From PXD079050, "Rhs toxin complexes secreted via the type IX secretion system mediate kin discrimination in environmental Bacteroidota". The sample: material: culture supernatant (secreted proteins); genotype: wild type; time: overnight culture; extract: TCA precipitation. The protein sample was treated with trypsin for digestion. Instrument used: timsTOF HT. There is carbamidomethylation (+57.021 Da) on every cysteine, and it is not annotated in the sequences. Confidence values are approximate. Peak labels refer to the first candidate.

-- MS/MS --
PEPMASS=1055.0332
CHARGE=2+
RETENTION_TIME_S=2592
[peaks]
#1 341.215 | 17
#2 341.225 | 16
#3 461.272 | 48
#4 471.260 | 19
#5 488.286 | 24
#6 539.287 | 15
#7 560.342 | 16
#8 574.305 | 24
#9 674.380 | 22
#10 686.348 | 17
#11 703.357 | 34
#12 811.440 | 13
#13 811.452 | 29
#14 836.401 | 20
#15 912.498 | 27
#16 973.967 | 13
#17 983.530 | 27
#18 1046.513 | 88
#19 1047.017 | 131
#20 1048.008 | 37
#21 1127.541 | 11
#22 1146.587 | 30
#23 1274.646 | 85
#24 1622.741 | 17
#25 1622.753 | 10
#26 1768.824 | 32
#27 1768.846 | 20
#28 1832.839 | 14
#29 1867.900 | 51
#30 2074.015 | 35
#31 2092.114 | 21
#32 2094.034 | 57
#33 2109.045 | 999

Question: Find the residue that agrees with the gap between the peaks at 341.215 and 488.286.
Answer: The spacing of 147.071 matches phenylalanine (F), whose residue mass is 147.068.

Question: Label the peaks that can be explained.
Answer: 461.272 is y4; 560.342 is y5; 674.380 is y6; 811.440 is y7; 912.498 is y8; 983.530 is y9; 1146.587 is y10; 1274.646 is y12; 703.357 is y13^2; 1768.824 is y16; 1867.900 is y17; 341.215 is b3; 488.286 is b4; 471.260 is b4-NH3; 686.348 is b6-H2O; 1832.839 is b17-NH3; 1046.513 is precursor-NH3^2; 2109.045 is precursor; 1047.017 is precursor-NH3^2 isotope

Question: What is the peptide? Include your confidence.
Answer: QLVFSEMGAYATHNVSNIK, probability 0.99

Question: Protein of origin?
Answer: Uncharacterized protein (D1632_15940, A0A3M7LA08), residues 50 to 68.

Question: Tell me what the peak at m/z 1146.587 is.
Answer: The m/z 1146.587 peak is y10, meaning the last 10 residues (YATHNVSNIK), charge 1+.

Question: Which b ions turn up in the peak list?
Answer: b3 and b4.